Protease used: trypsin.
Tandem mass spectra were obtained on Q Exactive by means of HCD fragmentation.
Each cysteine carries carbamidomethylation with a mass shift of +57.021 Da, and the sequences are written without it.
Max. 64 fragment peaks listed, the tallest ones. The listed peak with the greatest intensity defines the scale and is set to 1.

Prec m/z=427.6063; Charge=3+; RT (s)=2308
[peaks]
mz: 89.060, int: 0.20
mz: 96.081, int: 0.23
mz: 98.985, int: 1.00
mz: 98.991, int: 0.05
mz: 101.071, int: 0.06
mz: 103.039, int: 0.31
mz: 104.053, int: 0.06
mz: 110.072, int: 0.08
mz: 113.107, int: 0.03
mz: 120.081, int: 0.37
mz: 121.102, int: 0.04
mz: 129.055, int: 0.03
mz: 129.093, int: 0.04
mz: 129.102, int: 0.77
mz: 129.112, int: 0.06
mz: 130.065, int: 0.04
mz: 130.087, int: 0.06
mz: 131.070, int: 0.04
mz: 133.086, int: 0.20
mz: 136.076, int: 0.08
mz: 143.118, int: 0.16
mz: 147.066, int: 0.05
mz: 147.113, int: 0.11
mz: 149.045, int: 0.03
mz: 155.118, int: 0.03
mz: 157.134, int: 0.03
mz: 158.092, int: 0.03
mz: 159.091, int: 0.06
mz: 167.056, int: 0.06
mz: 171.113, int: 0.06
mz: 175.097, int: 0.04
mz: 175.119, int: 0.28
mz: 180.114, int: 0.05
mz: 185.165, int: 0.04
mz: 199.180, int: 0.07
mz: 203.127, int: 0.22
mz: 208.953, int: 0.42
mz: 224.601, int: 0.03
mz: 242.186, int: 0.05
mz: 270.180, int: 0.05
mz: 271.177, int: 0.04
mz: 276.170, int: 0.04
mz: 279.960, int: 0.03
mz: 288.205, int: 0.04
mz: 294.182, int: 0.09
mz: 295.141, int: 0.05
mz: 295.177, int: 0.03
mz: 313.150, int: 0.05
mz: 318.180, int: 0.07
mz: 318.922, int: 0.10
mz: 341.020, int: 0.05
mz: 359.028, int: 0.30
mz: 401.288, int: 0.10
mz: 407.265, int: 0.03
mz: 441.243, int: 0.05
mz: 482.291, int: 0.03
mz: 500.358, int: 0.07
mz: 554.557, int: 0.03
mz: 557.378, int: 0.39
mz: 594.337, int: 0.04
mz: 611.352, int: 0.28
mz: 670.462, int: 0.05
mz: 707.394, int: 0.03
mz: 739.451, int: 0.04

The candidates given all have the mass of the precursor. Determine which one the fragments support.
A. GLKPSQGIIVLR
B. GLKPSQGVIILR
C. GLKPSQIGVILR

C, namely GLKPSQIGVILR. Matched b and y ions per candidate: 6 for A, 6 for B and 8 for C.

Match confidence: firm, 99%
Explained peaks: 175.119 y(1)+ | 288.205 y(2)+ | 401.288 y(3)+ | 500.358 y(4)+ | 557.378 y(5)+ | 670.462 y(6)+ | 171.113 b(2)+ | 611.352 b(6)+ | 158.092 y(1)-NH3+ | 271.177 y(2)-NH3+ | 143.118 a(2)+ | 101.071 imm(Q)